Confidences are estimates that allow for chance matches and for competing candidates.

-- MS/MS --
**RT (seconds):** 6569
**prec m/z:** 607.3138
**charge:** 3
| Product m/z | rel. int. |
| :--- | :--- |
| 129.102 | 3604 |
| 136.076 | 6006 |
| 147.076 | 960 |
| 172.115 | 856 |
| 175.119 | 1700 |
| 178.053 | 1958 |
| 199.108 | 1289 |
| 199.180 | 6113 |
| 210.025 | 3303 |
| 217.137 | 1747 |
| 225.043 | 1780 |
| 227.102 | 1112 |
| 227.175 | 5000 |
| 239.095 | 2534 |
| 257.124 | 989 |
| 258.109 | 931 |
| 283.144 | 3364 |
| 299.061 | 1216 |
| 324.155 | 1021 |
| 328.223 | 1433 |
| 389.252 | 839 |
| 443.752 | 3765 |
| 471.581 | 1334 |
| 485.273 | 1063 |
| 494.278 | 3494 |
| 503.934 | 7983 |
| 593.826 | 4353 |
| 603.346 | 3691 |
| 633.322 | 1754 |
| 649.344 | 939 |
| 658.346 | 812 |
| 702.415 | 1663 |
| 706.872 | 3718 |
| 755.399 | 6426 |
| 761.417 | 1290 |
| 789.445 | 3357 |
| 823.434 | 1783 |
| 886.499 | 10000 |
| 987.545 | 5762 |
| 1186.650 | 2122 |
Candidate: FYPPEPSQLKEDITR
Posterior probability: 99%
PTMs: none
Formula: C83H126N20O26
Theoretical neutral mass: 1818.9152 Da
Error: +2.4 ppm
Intensity explained: 39%
Order not shown by the fragments: F1-Y2, P6-L9, E11-D12, I13-T14
Matched peaks: [(136.08, "Y immonium"), (175.12, "y1"), (283.14, "a2"), (324.16, "internal-PPE"), (389.25, "y3"), (471.58, "y12+++"), (503.93, "y13+++"), (593.83, "y10++"), (633.32, "y5"), (649.34, "y11-H2O++"), (658.35, "y11++"), (706.87, "y12++"), (755.40, "y13++"), (761.42, "y6"), (1186.65, "y10")]

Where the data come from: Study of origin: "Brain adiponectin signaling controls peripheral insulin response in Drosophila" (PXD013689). Source organism: Drosophila melanogaster. The proteins underwent trypsin digestion. Run on Q Exactive.